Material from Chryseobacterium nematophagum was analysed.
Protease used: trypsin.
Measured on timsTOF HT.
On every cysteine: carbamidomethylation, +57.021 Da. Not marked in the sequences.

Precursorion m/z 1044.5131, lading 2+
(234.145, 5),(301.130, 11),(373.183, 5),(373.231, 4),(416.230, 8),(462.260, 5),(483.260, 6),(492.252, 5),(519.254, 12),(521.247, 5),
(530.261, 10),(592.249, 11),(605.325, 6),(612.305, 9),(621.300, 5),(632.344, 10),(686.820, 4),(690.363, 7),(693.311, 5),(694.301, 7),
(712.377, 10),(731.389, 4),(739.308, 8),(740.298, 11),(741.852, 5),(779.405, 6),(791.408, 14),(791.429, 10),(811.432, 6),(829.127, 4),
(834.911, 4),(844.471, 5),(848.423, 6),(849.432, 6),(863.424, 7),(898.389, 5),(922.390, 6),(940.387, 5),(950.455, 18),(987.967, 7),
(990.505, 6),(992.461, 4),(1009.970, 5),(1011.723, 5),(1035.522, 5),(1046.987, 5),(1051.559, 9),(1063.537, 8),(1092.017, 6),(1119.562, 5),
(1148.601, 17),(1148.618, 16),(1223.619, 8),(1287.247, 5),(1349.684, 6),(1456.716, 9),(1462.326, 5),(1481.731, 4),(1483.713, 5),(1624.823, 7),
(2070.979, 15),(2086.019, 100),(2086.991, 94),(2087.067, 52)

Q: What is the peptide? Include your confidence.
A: NWYQFSNPFLTN(+0.98)LDLSK, 0.95

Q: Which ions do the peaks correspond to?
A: 234.145 (y2) | 301.130 (b2) | 462.260 (y4) | 592.249 (b4) | 690.363 (y6) | 739.308 (b5) | 791.408 (y7) | 922.390 (b7-H2O) | 940.387 (b7) | 1051.559 (y9) | 1148.618 (y10) | 1349.684 (y12) | 1624.823 (y14)

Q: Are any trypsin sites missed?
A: None present.

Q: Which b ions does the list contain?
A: b2, b4, b5 and b7.

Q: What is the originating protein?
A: T9SS C-terminal target domain-containing protein (D1632_04700, A0A3M7LCL1), residues 283 to 299.